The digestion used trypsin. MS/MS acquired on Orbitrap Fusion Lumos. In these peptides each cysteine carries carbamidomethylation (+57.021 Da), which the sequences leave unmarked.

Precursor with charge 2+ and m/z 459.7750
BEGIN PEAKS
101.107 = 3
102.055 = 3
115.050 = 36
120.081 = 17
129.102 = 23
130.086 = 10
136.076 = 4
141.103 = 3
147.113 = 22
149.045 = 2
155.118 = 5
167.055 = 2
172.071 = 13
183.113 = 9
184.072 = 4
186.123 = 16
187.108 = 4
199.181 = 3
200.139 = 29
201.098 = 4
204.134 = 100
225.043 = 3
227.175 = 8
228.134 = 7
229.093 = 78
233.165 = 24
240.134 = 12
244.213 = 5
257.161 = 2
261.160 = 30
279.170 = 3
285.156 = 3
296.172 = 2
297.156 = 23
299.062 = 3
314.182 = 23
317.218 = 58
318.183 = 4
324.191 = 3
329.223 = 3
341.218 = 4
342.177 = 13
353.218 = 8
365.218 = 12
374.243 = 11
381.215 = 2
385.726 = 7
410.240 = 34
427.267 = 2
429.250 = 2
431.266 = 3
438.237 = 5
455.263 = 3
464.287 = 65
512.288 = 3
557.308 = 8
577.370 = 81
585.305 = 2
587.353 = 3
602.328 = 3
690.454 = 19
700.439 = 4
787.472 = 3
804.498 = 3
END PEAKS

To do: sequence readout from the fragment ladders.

For the precursor at m/z 459.7750 in charge state 2+, the neutral mass is 917.535 Da.

Beginning at water plus a proton (19.018), read the y ions from the C-terminus:
y1 147.113: +128.095 = K
y2 204.134: +57.021 = G
y3 317.218: +113.084 = L/I
y4 464.287: +147.069 = F
y5 577.370: +113.083 = L/I
y6 690.454: +113.084 = L/I
y7 804.498: +114.044 = N
From the last y ion to the intact peptide (MH+): 114.04 = a mass that would fit N, or G + G

b ions, from the N-terminus, starting at a proton (1.007):
b? 115.050: +114.043 = a mass that would fit N, or G + G
b? 229.093: +114.043 = N
b? 342.177: +113.084 = L/I
b? 455.263: +113.086 = L/I
b? 602.328: +147.065 = F
From the final b ion to the whole peptide (MH+ minus water): 298.20 = a gap, left open

Sequence with mass gaps: [114.043 Da]NLLFLGK. L stands for leucine or isoleucine, which have the same mass.

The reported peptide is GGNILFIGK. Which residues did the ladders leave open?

114.043: GG, 114.043 by calculation
Its calculated mass is 917.533 Da, and the precursor gives 917.535.

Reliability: high
Fragment assignments: 101.11 imm(K); 115.05 b2; 120.08 imm(F); 129.10 y1-H2O; 130.09 y1-NH3; 147.11 y1; 172.07 internal-GN; 186.12 y2-H2O; 187.11 y2-NH3; 199.18 internal-IL-CO; 200.14 internal-NI-CO; 201.10 a3; 204.13 y2; 227.18 internal-IL; 228.13 internal-NI; 229.09 b3; 233.17 internal-LF-CO; 261.16 internal-LF; 285.16 internal-GNI; 314.18 a4; 317.22 y3; 318.18 internal-FIG; 341.22 internal-NIL; 342.18 b4; 374.24 internal-ILF; 427.27 a5; 431.27 y8 2+; 438.24 b5-NH3; 455.26 b5; 464.29 y4; 577.37 y5; 585.31 b6-NH3; 602.33 b6; 690.45 y6; 787.47 y7-NH3; 804.50 y7